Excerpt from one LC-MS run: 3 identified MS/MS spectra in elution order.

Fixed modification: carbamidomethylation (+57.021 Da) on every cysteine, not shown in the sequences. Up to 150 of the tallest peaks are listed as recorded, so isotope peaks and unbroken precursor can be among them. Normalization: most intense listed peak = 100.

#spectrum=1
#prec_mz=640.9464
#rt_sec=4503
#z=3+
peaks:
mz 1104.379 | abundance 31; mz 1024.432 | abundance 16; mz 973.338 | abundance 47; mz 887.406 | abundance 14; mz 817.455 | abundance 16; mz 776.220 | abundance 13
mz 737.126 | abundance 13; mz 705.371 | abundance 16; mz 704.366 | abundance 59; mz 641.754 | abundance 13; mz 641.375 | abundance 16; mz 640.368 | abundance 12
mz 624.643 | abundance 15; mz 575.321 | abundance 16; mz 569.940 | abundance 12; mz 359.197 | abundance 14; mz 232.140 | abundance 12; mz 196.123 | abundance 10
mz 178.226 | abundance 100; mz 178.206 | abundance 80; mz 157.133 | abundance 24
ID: DAMHEMEEMIETK(+114.04)GR
Conf.: highly likely, 90%
Precursor mass error: -0.1 ppm | Backbone bonds with an ion: 5 of 14 | Protein's organism: Homo sapiens | Observed mass: 1919.817 Da
What each peak is: {"232.140": "y2", "575.321": "y4", "704.366": "y5", "817.455": "y6", "973.338": "b8", "1104.379": "b9", "705.371": "y5+i"}

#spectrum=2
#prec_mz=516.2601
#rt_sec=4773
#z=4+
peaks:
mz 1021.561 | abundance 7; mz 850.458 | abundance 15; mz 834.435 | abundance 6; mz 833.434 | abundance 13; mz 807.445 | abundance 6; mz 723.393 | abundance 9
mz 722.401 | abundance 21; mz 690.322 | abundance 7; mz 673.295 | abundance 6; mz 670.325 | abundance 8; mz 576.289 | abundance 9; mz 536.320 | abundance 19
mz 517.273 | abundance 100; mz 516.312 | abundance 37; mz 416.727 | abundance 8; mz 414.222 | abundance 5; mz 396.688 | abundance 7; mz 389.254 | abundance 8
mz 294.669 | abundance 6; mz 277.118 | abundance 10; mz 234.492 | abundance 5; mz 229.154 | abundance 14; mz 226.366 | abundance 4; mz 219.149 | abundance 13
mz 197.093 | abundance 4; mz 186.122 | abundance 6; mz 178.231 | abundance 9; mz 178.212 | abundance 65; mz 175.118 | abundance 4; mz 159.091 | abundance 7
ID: GKFQDNFEFVQWFK(+114.04)K
Conf.: almost certain, 99%
Precursor mass error: +0.2 ppm | Backbone bonds with an ion: 6 of 14 | Protein's organism: Homo sapiens | Observed mass: 2061.011 Da
What each peak is: {"389.254": "y2", "536.320": "y3", "722.401": "y4", "850.458": "y5", "186.122": "b2", "690.322": "b6", "833.434": "y5-NH3", "673.295": "b6-NH3", "159.091": "Imm-W", "834.435": "y5-NH3+i"}

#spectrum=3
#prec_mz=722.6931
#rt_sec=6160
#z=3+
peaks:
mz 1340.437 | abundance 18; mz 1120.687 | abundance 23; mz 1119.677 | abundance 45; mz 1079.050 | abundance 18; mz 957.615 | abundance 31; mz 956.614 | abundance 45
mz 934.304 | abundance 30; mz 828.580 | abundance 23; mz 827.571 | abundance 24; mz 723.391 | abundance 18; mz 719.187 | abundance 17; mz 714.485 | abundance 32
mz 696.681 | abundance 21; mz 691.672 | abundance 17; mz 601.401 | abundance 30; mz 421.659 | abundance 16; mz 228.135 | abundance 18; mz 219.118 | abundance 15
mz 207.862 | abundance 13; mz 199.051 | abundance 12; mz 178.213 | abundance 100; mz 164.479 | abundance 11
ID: CEGDEVEDLYELLK(+114.04)LVK
Conf.: highly likely, 85%
Alternative assignments: CEGDEVEDLYELLKLVK(+114.04) (less likely, 5%)
Precursor mass error: +0.6 ppm | Backbone bonds with an ion: 6 of 16 | Protein's organism: Homo sapiens | Observed mass: 2165.057 Da
What each peak is (top candidate): {"601.401": "y4", "714.485": "y5", "827.571": "y6", "956.614": "y7", "1119.677": "y8", "934.304": "b8", "828.580": "y6+i", "957.615": "y7+i", "1120.687": "y8+i"}

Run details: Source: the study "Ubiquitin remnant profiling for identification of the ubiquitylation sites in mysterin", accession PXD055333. The sample was taken from Homo sapiens. Digestion enzyme: trypsin. Instrument = Orbitrap Fusion Lumos; fragmentation = HCD.